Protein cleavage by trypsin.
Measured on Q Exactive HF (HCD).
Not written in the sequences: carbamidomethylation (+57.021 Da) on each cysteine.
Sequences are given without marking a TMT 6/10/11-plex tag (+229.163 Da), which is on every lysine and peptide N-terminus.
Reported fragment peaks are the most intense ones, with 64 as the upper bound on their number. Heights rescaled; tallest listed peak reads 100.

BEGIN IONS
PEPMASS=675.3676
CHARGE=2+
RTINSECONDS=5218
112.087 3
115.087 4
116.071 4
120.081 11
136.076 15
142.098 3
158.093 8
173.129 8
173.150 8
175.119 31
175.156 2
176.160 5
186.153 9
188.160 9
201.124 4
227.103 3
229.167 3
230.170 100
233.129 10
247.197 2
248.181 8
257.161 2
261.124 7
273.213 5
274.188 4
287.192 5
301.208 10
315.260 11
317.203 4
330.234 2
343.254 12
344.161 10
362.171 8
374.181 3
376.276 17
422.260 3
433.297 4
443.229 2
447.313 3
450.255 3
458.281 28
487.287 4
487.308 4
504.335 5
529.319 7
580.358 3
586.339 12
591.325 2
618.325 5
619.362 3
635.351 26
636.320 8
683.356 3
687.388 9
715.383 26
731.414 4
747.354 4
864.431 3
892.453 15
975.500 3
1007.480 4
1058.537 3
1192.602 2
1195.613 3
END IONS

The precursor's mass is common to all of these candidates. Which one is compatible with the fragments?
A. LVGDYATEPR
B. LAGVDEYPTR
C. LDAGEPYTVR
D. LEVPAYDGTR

Candidate C. Per candidate, the matched b and y ions number 3 for A, 3 for B, 11 for C and 3 for D.

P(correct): 99%
Marked peaks: {"y1": 175.12, "y2": 274.19, "y5": 635.35, "y8": 892.45, "y9": 1007.48, "b1": 343.25, "b2": 458.28, "b3": 529.32, "b4": 586.34, "b5": 715.38, "b7": 975.50, "y1-NH3": 158.09, "y2-NH3": 257.16, "y5-NH3": 618.33, "b8-H2O": 1058.54, "a1": 315.26, "a5": 687.39, "internal-PYT-H2O": 344.16, "internal-PYT": 362.17, "imm(R-NH3)": 112.09, "imm(Y)": 136.08, "cleaved tag": 230.17}